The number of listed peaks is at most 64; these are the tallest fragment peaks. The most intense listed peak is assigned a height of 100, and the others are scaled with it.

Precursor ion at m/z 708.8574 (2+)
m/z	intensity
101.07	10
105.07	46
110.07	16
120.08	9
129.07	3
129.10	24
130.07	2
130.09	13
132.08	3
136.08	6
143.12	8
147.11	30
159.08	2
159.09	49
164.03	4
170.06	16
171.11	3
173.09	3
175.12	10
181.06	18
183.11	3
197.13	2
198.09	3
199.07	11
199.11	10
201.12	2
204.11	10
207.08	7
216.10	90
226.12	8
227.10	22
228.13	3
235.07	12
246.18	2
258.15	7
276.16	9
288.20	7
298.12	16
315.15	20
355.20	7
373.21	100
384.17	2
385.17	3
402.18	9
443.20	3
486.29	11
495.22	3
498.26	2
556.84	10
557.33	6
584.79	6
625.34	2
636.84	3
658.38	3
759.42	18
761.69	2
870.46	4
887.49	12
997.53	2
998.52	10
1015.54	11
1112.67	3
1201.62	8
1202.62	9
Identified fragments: 101.07: immonium Q | 129.10: y1-H2O | 130.09: y1-NH3 | 147.11: y1 | 159.09: immonium W | 173.09: int TA | 198.09: b2-H2O | 199.07: b2-NH3 | 199.11: int PE-CO | 216.10: b2 | 227.10: int PE | 258.15: y2-H2O | 276.16: y2 | 315.15: int QW | 355.20: y3-H2O | 373.21: y3 | 384.17: b3-H2O | 402.18: b3 | 443.20: int QWQ | 486.29: y4 | 557.33: y5 | 658.38: y6 | 759.42: y7 | 870.46: y8-NH3 | 887.49: y8 | 997.53: y9-H2O | 998.52: y9-NH3 | 1015.54: y9 | 1201.62: y10 | 1202.62: y10 13C
Proposed peptides:
1) SQWQQTTALPEK 0.99
Modifications: none
Molecular formula: C62H97N17O21
Theoretical neutral mass: 1415.7045 Da
Explained intensity: 67%
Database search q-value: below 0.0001
Protein: Metal-dependent carboxypeptidase (VSAL_I1800, B6ENJ5)
Neutral mass: 1415.700 Da
Order taken from the database: S1-Q2

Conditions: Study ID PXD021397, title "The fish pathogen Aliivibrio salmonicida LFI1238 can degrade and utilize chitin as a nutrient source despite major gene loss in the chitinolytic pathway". The sample analysed here came from Aliivibrio salmonicida LFI1238. Sample conditions: strain: LFI1238; medium: minimal medium with 1% beta-chitin as sole carbon source; time: mid-exponential phase. Cleaved with trypsin. MS instrument: Q Exactive | fragmentation: HCD.